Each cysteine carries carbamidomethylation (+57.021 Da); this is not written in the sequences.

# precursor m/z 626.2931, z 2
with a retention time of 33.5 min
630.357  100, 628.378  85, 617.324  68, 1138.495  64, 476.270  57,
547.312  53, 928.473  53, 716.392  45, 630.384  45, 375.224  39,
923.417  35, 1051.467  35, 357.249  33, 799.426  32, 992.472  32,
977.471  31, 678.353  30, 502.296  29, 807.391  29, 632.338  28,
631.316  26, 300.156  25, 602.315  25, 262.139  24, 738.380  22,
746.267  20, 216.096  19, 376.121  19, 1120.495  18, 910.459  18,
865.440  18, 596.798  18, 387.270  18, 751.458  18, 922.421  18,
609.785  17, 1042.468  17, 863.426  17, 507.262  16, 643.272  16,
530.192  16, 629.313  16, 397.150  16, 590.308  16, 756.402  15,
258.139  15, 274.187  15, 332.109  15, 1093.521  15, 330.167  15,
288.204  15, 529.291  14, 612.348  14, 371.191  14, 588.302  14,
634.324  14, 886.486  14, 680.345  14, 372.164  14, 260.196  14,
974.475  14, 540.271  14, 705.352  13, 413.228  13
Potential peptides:
#1 LSEDEMATIDK | 0.99
Mods: none | Share of listed intensity explained: 26% | Cleavages seen: 9 of 10 | Stretches of unproven order: D10-K11
Ions assigned: 262.14 is y2 | 330.17 is b3 | 332.11 is int(SED) | 375.22 is y3 | 376.12 is int(DEM) | 476.27 is y4 | 529.29 is y5-H2O | 547.31 is y5 | 678.35 is y6 | 807.39 is y7 | 922.42 is y8 | 1051.47 is y9 | 1120.50 is y10-H2O | 1138.50 is y10

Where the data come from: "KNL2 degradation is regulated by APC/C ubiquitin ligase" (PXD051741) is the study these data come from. Species sampled: Arabidopsis thaliana. The sample: extract: IgG bead affinity purification, in-gel tryptic digest. Proteolytic enzyme: trypsin. The data come from maXis.